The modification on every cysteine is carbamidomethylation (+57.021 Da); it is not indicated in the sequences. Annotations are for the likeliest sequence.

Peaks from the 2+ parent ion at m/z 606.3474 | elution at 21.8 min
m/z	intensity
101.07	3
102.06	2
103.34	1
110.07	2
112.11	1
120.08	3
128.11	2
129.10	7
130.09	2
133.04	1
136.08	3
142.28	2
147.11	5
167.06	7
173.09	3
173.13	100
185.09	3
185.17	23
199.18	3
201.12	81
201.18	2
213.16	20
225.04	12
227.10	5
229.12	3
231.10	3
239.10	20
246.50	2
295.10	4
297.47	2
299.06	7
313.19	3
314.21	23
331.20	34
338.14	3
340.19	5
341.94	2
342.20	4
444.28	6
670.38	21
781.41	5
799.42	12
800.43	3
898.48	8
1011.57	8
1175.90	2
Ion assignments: y1 147.11 | y3 331.20 | y4 444.28 | y6 670.38 | y7 799.42 | y8 898.48 | y9 1011.57 | b2 201.12 | b3 314.21 | y1-H2O 129.10 | y1-NH3 130.09 | y3-H2O 313.19 | y7-H2O 781.41 | a2 173.13 | int PS 185.09 | int VL-CO 185.17 | int VL 213.16 | int EP 227.10 | int VE 229.12 | int PEL 340.19 | int LVE 342.20 | E immonium 102.06
Best candidate: TVLVEPELPSK (0.99)
Modifications: none; Elemental formula: C55H94N12O18; Error: -0.5 ppm; Bonds covered: 7 of 10; Neutral mass: 1210.680 Da; Order not fixed by the main ion series: T1-V2, P6-E7, P9-S10

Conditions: Sample organism: Xenopus laevis. Recorded for this sample: material: egg extract replicating chromatin; fraction: band 04. Digestion enzyme: trypsin. The data come from Orbitrap Fusion Lumos.